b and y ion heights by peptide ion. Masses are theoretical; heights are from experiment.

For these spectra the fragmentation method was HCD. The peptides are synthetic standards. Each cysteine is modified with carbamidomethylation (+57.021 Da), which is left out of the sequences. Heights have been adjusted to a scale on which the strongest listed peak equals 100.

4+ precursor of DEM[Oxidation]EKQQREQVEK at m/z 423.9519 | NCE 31
147.113 50 y1
245.077 25 b2
276.155 22 y2
348.853 3 y8+++
375.224 9 y3
391.551 16 y9+++
392.112 5 b3
434.565 18 y10+++
458.746 39 y7++
483.577 100 y11+++
522.775 57 y8++
526.591 18 y12+++
586.823 22 y9++
632.325 4 y5
651.344 15 y10++
659.788 7 b10++

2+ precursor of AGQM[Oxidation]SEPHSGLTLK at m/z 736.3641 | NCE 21
147.113 12 y1
257.124 10 b3
260.197 5 y2
361.245 13 y3
404.160 17 b4
491.192 6 b5
531.350 6 y5
556.245 3 b11++
606.769 2 b12++
608.306 18 y11++
618.382 14 y6
620.234 34 b6
663.311 15 b13++
672.335 18 y12++
700.846 16 y13++
755.441 6 y7
852.494 100 y8
854.346 10 b8
941.378 8 b9
981.536 10 y9
1068.568 24 y10
1111.484 14 b11
1212.531 6 b12
1215.604 7 y11
1325.615 9 b13

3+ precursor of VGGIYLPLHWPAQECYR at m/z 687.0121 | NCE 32
157.097 14 b2
175.119 3 y1
214.119 27 b3
327.203 7 b4
338.182 1 y2
462.206 2 y7++
490.266 3 b5
498.213 4 y3
555.245 3 y8++
603.350 1 b6
623.775 19 y9++
627.255 2 y4
680.317 2 y10++
728.843 50 y11++
755.314 4 y5
785.385 15 y12++
826.351 6 y6
866.917 18 y13++
923.404 100 y7
950.546 1 b9
951.970 8 y15++
980.480 19 y16++
1109.483 37 y8
1246.542 12 y9
1359.626 3 y10
1456.679 17 y11
1569.763 1 y12

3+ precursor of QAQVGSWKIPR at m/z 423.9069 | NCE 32
175.119 32 y1
200.103 22 b2
257.179 6 y4++
272.172 92 y2
328.162 2 b3
350.219 20 y5++
385.256 92 y3
393.735 16 y6++
422.245 76 y7++
471.780 35 y8++
484.251 1 b5
513.351 100 y4
535.809 4 y9++
571.327 4 y10++
699.430 27 y5
786.462 10 y6
843.484 31 y7
942.552 8 y8

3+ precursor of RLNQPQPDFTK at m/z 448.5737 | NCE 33
147.113 10 y1
192.621 2 b3++
248.160 16 y2
256.651 4 b4++
270.192 12 b2
304.158 5 y5++
305.177 2 b5++
384.235 51 b3
395.229 23 y3
416.714 3 y7++
510.256 12 y4
512.294 100 b4
607.309 75 y5
609.347 6 b5
735.367 1 y6
737.405 3 b6
832.420 4 y7

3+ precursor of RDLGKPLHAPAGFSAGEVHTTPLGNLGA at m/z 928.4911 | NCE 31
147.076 4 y2
260.160 7 y3
272.135 7 b2
459.269 40 b8++
494.788 100 b9++
543.314 6 b10++
570.336 19 b5
578.833 10 b11++
607.344 6 b12++
641.362 24 y7
680.878 14 b13++
724.394 6 b14++
742.409 5 y8
759.912 5 b15++
780.473 11 b7
852.944 22 b17++
902.479 12 b18++
917.532 22 b8
971.008 12 b19++
980.516 8 y10
988.569 34 b9
1021.532 6 b20++
1072.056 10 b21++
1177.124 4 b23++
1205.635 4 b24++
1262.656 6 b25++
1265.648 3 y13
1423.718 4 y15
1795.897 6 y19

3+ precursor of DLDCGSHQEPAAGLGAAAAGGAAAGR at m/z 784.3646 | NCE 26
175.119 7 y1
232.140 10 y2
303.178 9 y3
374.215 11 y4
445.252 7 y5
502.273 30 y6
559.295 100 y7
570.225 6 b10++
605.743 10 b11++
630.332 76 y8
641.262 14 b12++
669.773 46 b13++
701.369 74 y9
726.315 21 b14++
754.825 53 b15++
772.406 62 y10
790.344 62 b16++
825.862 39 b17++
843.443 16 y11
861.381 21 b18++
896.900 12 b19++
900.465 45 y12
924.459 12 y22++
989.440 15 b22++
1042.389 18 b9
1070.570 9 y14